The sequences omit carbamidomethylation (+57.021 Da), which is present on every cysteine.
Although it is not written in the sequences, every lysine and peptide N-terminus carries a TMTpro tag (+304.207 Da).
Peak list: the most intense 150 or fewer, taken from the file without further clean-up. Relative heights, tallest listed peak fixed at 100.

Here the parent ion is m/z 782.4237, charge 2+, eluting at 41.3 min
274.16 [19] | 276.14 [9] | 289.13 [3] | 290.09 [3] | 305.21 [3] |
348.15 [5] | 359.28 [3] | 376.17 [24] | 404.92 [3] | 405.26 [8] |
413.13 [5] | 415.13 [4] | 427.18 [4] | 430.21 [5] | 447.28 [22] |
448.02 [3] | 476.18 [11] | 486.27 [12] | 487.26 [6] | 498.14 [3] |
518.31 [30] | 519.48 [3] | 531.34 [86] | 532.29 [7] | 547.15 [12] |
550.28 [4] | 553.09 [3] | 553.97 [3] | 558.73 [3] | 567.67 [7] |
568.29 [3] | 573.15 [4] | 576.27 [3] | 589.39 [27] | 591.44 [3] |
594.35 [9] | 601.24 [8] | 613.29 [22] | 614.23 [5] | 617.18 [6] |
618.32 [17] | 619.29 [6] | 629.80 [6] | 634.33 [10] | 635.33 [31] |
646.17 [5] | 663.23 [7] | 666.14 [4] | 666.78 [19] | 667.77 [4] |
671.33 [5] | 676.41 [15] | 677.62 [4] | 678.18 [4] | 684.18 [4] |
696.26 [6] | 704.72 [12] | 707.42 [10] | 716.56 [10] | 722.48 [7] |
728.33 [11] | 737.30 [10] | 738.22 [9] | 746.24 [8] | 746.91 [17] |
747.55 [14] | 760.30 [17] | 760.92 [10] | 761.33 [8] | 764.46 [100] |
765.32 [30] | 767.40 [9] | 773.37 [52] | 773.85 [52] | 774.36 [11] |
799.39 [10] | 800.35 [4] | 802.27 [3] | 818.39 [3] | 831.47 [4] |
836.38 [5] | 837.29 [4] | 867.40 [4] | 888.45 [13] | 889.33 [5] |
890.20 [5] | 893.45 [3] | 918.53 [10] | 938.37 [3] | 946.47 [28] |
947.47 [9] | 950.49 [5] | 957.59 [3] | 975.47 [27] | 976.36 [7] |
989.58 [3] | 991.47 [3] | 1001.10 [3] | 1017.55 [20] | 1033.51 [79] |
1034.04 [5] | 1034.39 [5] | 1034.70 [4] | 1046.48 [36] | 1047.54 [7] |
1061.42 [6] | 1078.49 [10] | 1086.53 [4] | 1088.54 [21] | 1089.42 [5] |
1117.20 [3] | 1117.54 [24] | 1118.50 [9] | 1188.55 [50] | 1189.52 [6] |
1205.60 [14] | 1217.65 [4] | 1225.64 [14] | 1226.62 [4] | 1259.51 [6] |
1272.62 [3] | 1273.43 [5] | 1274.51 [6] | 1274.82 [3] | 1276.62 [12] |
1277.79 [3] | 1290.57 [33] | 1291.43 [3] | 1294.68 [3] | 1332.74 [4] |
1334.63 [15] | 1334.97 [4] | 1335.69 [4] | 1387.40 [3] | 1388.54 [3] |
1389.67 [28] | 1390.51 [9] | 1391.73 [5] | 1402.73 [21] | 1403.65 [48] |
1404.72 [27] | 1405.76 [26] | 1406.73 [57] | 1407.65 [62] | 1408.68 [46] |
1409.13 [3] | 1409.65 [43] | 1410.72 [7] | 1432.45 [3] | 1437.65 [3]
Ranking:
* AAAASGGQDTAAIR: 99%
Elemental formula: C58[13C]7H111N19[15N]2O23; Precursor mass error: -0.6 ppm; Explained intensity: 32%; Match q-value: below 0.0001; Species: Streptomyces formicae; Measured neutral mass: 1562.833 Da
Peak assignments: 348.15 [a(1)], 359.28 [y(3)], 376.17 [b(1)], 447.28 [b(2)], 518.31 [b(3)], 519.48 [b(3) 13C], 531.34 [y(5)], 532.29 [y(5) 13C], 589.39 [b(4)], 676.41 [b(5)], 773.37 [precursor-18^2+], 774.36 [y(7)], 831.47 [y(8)], 888.45 [y(9)], 889.33 [y(9) 13C], 918.53 [b(8)], 975.47 [y(10)], 976.36 [y(10) 13C], 1033.51 [b(9)], 1046.48 [y(11)], 1047.54 [y(11) 13C], 1117.54 [y(12)], 1118.50 [y(12) 13C], 1188.55 [y(13)], 1189.52 [y(13) 13C], 1205.60 [b(11)], 1276.62 [b(12)], 1277.79 [b(12) 13C], 1389.67 [b(13)], 1390.51 [b(13) 13C]

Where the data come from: The analysed material came from Streptomyces formicae. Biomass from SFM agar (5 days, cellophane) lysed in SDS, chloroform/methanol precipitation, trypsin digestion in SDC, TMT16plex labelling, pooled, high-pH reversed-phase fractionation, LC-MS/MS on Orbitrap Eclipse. enzyme=trypsin. Fragment spectra were generated by CID and measured on Orbitrap Eclipse. Fragments were measured at unit resolution, so match them within 0.5 m/z.